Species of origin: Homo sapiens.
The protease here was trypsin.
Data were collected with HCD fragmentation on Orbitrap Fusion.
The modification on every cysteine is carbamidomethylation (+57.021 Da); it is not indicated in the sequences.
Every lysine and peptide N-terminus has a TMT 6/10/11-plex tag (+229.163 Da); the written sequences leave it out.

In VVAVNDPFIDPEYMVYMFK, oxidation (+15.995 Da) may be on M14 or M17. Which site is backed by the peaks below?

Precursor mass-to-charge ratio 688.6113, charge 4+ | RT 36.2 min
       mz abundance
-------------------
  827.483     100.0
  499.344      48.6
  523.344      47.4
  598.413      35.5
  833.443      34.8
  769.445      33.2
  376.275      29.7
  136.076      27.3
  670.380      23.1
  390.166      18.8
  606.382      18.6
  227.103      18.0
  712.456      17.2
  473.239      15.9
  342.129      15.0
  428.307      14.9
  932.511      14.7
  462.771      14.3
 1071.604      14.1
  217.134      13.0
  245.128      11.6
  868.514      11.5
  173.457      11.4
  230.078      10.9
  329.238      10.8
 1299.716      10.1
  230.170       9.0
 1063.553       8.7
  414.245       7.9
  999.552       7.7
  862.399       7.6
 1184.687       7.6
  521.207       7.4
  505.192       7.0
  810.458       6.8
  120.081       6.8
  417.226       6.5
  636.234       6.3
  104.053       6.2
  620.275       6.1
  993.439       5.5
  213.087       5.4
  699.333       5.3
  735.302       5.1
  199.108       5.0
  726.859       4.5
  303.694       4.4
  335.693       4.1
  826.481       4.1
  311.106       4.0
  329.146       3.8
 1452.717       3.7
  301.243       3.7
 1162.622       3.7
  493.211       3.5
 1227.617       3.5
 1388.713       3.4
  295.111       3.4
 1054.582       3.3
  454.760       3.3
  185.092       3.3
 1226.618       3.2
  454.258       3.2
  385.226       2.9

The position is M17, as in VVAVNDPFIDPEYMVYM[+15.9949]FK. It is M17, and not M14, that fits y3 at 670.380, y4 at 833.443 and y5 at 932.511.

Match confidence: very strong
Identified fragments:
| m/z | ion |
|---|---|
| 104.053 | Imm-M |
| 120.081 | Imm-F |
| 136.076 | Imm-Y |
| 185.092 | int. DP-CO |
| 199.108 | int. PE-CO |
| 213.087 | int. DP |
| 217.134 | int. PF-CO |
| 227.103 | int. PE |
| 230.078 | int. ND |
| 230.170 | intact tag |
| 245.128 | int. PF |
| 295.111 | int. YM |
| 301.243 | a1 |
| 303.694 | y3-CH4SO(2+) |
| 311.106 | int. YM[+15.9949] |
| 329.146 | int. VND |
| 329.238 | b1 |
| 335.693 | y3(2+) |
| 342.129 | int. DPE |
| 376.275 | y1 |
| 385.226 | y4-CH4SO(2+) |
| 390.166 | int. PEY |
| 417.226 | y4(2+) |
| 428.307 | b2 |
| 473.239 | int. DPFI |
| 499.344 | b3 |
| 505.192 | int. DPEY |
| 521.207 | int. PEYM |
| 523.344 | y2 |
| 598.413 | b4 |
| 606.382 | y3-CH4SO |
| 620.275 | int. PEYMV |
| 670.380 | y3 |
| 699.333 | int. PFIDPE |
| 712.456 | b5 |
| 726.859 | y9(2+) |
| 769.445 | y4-CH4SO |
| 810.458 | b6-NH3 |
| 827.483 | b6 |
| 833.443 | y4 |
| 868.514 | y5-CH4SO |
| 932.511 | y5 |
| 999.552 | y6-CH4SO |
| 1054.582 | b8-NH3 |
| 1063.553 | y6 |
| 1071.604 | b8 |
| 1162.622 | y7-CH4SO |
| 1184.687 | b9 |
| 1226.618 | y7 |
| 1227.617 | y7 13C |
| 1299.716 | b10 |
| 1388.713 | y9-CH4SO |
| 1452.717 | y9 |